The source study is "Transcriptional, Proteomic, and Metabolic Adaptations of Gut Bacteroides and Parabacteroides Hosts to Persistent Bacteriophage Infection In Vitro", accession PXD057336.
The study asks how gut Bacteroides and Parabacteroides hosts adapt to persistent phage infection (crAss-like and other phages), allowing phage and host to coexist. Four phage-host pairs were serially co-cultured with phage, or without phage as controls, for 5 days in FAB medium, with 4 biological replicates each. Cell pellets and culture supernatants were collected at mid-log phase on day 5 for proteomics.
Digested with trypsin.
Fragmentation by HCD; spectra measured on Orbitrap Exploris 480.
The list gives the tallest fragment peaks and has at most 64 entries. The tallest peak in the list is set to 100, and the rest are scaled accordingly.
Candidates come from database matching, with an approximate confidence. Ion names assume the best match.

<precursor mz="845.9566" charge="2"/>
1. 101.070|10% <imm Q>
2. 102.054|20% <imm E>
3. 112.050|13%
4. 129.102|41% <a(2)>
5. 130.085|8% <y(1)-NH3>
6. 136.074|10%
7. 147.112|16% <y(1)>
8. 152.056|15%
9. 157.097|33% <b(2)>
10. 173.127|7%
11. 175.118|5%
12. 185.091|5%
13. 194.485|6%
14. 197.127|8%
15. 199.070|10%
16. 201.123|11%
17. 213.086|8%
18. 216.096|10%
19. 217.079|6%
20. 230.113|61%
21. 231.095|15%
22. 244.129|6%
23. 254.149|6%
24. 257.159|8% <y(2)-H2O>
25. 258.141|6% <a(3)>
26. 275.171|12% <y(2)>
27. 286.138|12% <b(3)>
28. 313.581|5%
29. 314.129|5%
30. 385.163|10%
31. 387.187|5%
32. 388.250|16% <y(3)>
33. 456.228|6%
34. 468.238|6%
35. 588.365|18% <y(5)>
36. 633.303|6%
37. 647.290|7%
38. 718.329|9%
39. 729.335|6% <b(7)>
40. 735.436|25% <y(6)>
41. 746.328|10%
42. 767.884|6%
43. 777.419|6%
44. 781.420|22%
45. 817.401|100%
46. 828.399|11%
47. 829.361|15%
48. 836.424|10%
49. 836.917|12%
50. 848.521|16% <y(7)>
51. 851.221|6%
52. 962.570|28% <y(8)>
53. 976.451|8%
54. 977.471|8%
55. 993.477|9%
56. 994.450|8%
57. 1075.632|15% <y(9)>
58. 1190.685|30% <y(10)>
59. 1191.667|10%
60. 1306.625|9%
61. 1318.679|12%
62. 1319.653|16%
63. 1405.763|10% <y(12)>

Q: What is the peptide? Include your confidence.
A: GVESQDLNIFSLIQK, probability 0.99